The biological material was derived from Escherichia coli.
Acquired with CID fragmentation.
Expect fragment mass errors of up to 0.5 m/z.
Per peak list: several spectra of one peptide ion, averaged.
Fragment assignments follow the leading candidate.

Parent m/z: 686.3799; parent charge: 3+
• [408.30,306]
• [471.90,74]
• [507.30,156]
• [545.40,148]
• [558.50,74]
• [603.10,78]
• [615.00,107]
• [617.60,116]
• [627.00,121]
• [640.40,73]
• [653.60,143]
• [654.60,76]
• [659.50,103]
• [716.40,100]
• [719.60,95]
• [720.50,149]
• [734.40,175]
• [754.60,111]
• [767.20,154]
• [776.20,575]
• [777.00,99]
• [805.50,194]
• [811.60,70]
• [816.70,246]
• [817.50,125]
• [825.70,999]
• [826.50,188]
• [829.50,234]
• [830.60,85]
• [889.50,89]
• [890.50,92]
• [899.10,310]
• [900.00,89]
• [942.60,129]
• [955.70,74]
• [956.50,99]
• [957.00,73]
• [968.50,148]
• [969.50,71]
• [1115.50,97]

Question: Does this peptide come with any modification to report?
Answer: Yes, it bears oxidation on M10.

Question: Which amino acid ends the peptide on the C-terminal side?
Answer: K, that is, lysine.

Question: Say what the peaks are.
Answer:
825.70	b15++
776.20	b14++
899.10	b16++
408.30	y3+
816.70	b15-H2O++
829.50	b8+
805.50	y7+
734.40	y6+
507.30	y4+
545.40	b10++
968.50	y8+
653.60	b12-H2O++
942.60	b9+
627.00	b11++
615.00	y10++
659.50	b6+
716.40	b7+
956.50	b17++
1115.50	y9+
719.60	b13++
830.60	b8+ isotope
558.50	y9++
471.90	b9++
969.50	y8+ isotope
811.60	b8-H2O+

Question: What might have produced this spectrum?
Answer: HPTIPIGLLM[+15.9949]YANLVFNK, high, 99%

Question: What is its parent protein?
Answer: Tryptophan synthase alpha chain (trpA, P0A877), residues 92 to 109.

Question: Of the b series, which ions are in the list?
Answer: b6, b7, b8, b9, b10, b11, b13, b14, b15, b16 and b17.